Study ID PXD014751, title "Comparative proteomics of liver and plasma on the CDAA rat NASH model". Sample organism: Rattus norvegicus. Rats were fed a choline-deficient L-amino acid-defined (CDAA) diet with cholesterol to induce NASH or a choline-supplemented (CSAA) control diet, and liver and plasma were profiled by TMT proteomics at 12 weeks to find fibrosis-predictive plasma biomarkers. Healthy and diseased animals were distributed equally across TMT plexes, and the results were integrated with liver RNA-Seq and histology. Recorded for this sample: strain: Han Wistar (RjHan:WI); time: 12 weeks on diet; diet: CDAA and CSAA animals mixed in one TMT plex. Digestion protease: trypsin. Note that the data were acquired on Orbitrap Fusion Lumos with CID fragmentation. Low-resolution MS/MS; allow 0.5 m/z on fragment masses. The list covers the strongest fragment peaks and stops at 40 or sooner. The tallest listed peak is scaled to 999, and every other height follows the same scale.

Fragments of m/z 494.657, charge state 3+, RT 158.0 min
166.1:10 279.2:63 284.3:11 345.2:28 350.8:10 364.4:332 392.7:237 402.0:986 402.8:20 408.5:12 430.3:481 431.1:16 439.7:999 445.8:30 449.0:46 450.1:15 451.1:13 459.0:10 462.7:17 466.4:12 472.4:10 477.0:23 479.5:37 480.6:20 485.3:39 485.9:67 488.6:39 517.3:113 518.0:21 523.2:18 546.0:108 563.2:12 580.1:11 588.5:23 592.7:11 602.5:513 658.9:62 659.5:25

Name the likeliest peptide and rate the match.
1. [+229.1629]-LK[+229.1629]PVHGLIF, 0.95

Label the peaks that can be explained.
y2 = 279.2 | b6^3 = 364.4 | b7^3 = 402.0 | b8^3 or b4-H2O^2 = 439.7 | b4^2 = 449.0 | b5^2 = 517.3 | b6^2 = 546.0 | b7^2 = 602.5 | b8^2 = 658.9